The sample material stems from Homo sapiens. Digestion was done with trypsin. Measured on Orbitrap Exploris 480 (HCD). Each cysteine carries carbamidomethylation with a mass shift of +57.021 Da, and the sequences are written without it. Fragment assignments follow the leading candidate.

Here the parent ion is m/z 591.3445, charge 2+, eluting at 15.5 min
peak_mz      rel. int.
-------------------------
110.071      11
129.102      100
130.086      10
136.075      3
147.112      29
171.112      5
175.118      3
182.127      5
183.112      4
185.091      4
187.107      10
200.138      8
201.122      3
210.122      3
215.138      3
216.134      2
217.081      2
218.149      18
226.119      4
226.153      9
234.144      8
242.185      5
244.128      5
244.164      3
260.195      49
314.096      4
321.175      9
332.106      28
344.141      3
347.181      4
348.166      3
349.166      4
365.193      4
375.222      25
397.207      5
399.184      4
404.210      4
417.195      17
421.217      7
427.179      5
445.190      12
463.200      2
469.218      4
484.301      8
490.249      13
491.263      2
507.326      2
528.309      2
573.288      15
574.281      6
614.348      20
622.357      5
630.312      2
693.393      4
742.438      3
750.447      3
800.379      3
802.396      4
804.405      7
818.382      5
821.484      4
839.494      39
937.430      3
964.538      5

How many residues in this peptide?
Length: 11 residues.

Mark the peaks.
y1 (147.112), y2 (218.149), y4 (404.210), y6 (614.348), y7 (742.438), y8 (839.494), y9++ (484.301), b9 (964.538), y1-H2O (129.102), y1-NH3 (130.086), y2-H2O (200.138), y2-NH3 (201.122), y8-H2O (821.484), a2 (187.107), PIAD internal (397.207), PKPIA internal (507.326), PKPIAD internal (622.357)

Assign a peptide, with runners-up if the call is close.
DVKPKPIADAK
Assignment confidence: confident

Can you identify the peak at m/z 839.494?
The peak at m/z 839.494 belongs to y8, i.e. the last 8 residues (PKPIADAK), charge 1+.

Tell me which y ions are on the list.
y1, y2, y4, y6, y7, y8 and y9.